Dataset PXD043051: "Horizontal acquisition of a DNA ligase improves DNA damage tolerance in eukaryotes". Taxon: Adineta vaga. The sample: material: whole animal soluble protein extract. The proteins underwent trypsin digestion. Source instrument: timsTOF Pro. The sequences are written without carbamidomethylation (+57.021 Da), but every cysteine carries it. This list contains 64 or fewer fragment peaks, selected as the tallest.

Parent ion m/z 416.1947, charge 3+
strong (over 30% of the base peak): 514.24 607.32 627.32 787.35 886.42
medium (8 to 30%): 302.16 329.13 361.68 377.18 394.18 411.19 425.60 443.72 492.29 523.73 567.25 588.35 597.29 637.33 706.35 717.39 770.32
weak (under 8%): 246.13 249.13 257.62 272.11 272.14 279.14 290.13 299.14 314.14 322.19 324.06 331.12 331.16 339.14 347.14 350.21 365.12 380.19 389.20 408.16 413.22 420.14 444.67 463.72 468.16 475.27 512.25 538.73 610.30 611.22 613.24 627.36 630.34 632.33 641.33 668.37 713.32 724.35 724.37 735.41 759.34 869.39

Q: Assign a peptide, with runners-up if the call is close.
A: LSCVCLHSDR - confident

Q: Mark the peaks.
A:
- 257.62: y4++
- 272.14: y2-H2O+
- 329.13: int. SCV-H2O
- 347.14: int. SCV
- 377.18: y3+
- 394.18: y6++
- 411.19: int. CLH
- 420.14: int. CVC
- 443.72: y7++
- 514.24: y4+
- 523.73: y8++
- 567.25: y9++
- 610.30: y5-NH3+
- 627.32: y5+
- 770.32: y6-NH3+
- 787.35: y6+
- 886.42: y7+

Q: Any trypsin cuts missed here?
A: No, none.